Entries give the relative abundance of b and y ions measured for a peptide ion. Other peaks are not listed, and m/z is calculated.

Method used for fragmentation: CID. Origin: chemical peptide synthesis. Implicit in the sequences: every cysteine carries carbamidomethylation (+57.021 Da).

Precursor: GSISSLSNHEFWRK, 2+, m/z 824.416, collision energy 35
303.214 <7> <y2>
345.177 <3> <b4>
442.217 <2> <b9²⁺>
489.293 <11> <y3>
508.757 <5> <y7²⁺>
552.273 <8> <y8²⁺>
580.273 <2> <b11²⁺>
608.815 <8> <y9²⁺>
632.325 <5> <b7>
636.362 <28> <y4>
652.331 <18> <y10²⁺>
673.312 <3> <b12²⁺>
695.847 <20> <y11²⁺>
746.368 <100> <b8>
751.363 <54> <b13²⁺>
752.389 <23> <y12²⁺>
765.404 <25> <y5>
795.905 <7> <y13²⁺>
883.427 <13> <b9>
902.463 <20> <y6>
1012.469 <25> <b10>
1016.506 <15> <y7>
1103.538 <44> <y8>
1159.538 <15> <b11>
1216.622 <11> <y9>
1303.654 <10> <y10>
1345.617 <8> <b12>
1390.686 <5> <y11>

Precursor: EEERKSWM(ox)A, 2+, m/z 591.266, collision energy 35
237.090 <16> <y2>
397.703 <21> <y6²⁺>
423.170 <16> <y3>
462.224 <100> <y7²⁺>
473.225 <11> <b7²⁺>
510.202 <5> <y4>
526.745 <37> <y8²⁺>
544.236 <11> <b4>
546.743 <53> <b8²⁺>
672.331 <21> <b5>
759.363 <11> <b6>
794.398 <16> <y6>
923.440 <11> <y7>
945.442 <21> <b7>

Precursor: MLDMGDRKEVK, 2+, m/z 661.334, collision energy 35
245.132 <11> <b2>
246.181 <37> <y2>
330.214 <3> <y5²⁺>
360.159 <41> <b3>
375.224 <6> <y3>
387.727 <2> <y6²⁺>
416.238 <4> <y7²⁺>
474.225 <5> <b8²⁺>
481.758 <79> <y8²⁺>
491.199 <4> <b4>
503.319 <7> <y4>
538.747 <24> <b9²⁺>
539.271 <42> <y9²⁺>
548.221 <9> <b5>
588.281 <61> <b10²⁺>
595.814 <17> <y10²⁺>
774.447 <4> <y6>
819.349 <12> <b7>
831.468 <23> <y7>
947.444 <36> <b8>
962.509 <19> <y8>
1076.486 <100> <b9>
1077.536 <67> <y9>
1175.555 <48> <b10>
1190.620 <3> <y10>